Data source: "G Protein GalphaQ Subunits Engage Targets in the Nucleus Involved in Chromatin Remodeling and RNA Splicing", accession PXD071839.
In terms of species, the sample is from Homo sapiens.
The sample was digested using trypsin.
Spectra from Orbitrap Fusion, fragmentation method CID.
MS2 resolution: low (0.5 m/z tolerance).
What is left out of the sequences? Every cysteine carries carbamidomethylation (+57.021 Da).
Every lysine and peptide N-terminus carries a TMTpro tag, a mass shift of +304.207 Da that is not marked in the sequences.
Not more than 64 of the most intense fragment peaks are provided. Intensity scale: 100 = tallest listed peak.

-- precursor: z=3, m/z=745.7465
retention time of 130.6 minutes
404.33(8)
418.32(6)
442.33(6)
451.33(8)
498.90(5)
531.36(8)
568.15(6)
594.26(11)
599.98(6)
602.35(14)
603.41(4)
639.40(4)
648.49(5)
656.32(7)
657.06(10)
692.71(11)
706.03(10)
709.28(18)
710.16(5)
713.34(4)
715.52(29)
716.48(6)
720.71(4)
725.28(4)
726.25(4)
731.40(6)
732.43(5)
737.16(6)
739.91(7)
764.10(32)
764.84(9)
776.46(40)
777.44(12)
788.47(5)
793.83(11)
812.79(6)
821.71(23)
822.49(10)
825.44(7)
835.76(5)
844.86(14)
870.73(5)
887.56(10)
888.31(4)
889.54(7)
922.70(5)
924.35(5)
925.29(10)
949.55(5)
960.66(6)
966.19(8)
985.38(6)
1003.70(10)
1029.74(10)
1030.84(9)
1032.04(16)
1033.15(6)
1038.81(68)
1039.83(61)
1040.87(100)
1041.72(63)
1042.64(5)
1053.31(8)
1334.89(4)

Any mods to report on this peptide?
No reportable modification.

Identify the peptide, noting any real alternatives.
SSDDKGIVSYLWTR
Estimated confidence: 99%

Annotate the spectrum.
451.33: a_2
594.26: b_3
599.98: b_6++
656.32: b_7++
706.03: b_8++
709.28: b_4
710.16: b_4 M+1
764.10: y_10++
821.71: y_11++
825.44: y_6
887.56: b_11++
922.70: y_13++
924.35: y_7

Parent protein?
Dyslexia-associated protein KIAA0319-like protein (KIAA0319L, Q8IZA0), residues 717 to 730.